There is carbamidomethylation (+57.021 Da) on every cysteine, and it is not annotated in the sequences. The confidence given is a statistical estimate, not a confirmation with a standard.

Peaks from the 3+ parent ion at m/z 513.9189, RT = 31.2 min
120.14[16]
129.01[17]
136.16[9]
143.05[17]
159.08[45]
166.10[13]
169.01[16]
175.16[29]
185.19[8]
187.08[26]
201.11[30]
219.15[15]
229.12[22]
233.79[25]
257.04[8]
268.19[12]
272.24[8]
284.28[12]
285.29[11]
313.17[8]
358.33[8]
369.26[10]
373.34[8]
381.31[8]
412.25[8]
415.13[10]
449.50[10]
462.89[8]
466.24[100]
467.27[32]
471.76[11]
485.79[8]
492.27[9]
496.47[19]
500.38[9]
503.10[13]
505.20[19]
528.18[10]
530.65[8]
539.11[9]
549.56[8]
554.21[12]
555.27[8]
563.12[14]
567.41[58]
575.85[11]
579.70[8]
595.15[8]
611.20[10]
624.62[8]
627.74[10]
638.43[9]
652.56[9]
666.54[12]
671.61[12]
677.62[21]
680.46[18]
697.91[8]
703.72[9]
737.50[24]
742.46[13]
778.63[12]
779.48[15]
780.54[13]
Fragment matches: 175.16: y1, 466.24: y4, 567.41: y5, 680.46: y6, 737.50: y7, 677.62: y13++, 187.08: b2, 415.13: b4, 268.19: b3-H2O, 159.08: a2, 369.26: y3 or y7++, 467.27: y4 iso1
Interpretation: VSVEDDGTGITPGHR [0.99]
PTMs: none; Molecular formula: C63H102N20O25; Monoisotopic mass: 1538.7325 Da; Precursor error: +1.5 ppm; Intensity explained: 39%; Bonds covered: 7 of 14; Observed mass: 1538.735 Da; Residues the ladder does not order: V1-S2, V3-E4, D5-T8, P12-H14

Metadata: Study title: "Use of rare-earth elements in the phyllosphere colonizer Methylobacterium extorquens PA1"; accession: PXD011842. The sample was taken from Methylorubrum extorquens PA1. Recorded for this sample: strain: PA1; material: bacterial cells. Protein cleavage by trypsin. The peptide ions were fragmented by HCD; the mass spectrometer was Orbitrap Fusion. Fragment masses are of low resolution, good to about 0.5 m/z.